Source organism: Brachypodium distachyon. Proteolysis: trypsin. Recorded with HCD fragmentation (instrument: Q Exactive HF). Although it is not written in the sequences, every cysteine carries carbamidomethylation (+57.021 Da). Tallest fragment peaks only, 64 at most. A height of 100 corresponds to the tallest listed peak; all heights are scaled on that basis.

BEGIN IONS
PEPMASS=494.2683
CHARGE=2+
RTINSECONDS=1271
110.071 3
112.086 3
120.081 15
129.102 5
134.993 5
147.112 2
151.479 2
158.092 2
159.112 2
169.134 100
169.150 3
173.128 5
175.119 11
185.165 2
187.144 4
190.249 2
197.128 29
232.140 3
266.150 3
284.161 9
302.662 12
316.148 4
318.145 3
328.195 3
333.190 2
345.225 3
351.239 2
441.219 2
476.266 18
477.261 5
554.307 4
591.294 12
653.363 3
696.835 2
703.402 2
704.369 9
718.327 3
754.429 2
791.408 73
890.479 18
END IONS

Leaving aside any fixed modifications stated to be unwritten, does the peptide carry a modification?
No, nothing to report.

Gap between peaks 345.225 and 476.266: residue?
The spacing comes out at 131.041. That corresponds to methionine (M), residue mass 131.040.

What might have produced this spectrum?
PVSLDMLGR (near certain, 99%)

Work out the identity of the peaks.
175.119 (y1); 232.140 (y2); 345.225 (y3); 476.266 (y4); 591.294 (y5); 791.408 (y7); 890.479 (y8); 197.128 (b2); 284.161 (b3); 158.092 (y1-NH3); 328.195 (y3-NH3); 266.150 (b3-H2O); 169.134 (a2); 316.148 (int SLD); 112.086 (imm R-NH3)

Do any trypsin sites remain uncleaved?
Missed sites: 0.

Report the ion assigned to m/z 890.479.
You are looking at y8 at m/z 890.479, which corresponds to the last 8 residues (VSLDMLGR), charge 1+.

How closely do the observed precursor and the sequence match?
Expected m/z 494.2682; deviation +0.1 ppm.

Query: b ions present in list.
b2 and b3.